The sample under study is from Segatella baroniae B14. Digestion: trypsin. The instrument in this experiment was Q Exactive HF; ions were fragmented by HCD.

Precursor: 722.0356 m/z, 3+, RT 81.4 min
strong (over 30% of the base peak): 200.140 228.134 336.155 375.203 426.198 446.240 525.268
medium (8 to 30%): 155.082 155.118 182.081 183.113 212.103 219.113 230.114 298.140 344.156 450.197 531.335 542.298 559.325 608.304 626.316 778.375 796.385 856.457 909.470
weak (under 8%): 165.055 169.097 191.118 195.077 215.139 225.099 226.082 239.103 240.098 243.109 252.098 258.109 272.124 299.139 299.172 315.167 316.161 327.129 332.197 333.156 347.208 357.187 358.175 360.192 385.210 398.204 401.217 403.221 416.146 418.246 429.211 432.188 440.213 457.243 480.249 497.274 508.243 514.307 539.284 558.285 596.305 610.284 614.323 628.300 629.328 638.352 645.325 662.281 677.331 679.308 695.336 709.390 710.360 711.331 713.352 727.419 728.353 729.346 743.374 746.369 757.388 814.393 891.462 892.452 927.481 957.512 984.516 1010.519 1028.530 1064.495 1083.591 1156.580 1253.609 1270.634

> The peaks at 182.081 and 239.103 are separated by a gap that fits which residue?
For a gap of 57.022, the match is glycine (G), with residue mass 57.021.

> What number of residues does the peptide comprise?
Residue count: 20.

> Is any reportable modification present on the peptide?
No, there is none to report.

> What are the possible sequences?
{"NIFAIPAEQVTSTITQNPGY": 0.99}

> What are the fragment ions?
336.155 (y3); 200.140 (a2); 446.240 (b4); 375.203 (b3); 228.134 (b2); 426.198 (int PAEQ); 525.268 (int PAEQV); 559.325 (b5); 298.140 (int PAE); 626.316 (int PAEQVT); 155.082 (int PG); 450.197 (y4); 230.114 (int TQ); 344.156 (int TQN); 856.457 (b8); 219.113 (int FA); 542.298 (b5-NH3); 182.081 (y1); 212.103 (int NP); 984.516 (b9); 239.103 (y2); 429.211 (b4-NH3); 332.197 (int IFA); 243.109 (int QN); 169.097 (int PA); 418.246 (a4); 240.098 (int EQ-H2O); 679.308 (y6); 432.188 (y4-H2O); 457.243 (int ITQN); 258.109 (int EQ); 662.281 (y6-NH3); 191.118 (int FA-CO); 358.175 (b3-NH3); 403.221 (int TSTI); 1064.495 (y10-NH3); 727.419 (b7); 1083.591 (b10); 215.139 (int TI); 347.208 (a3)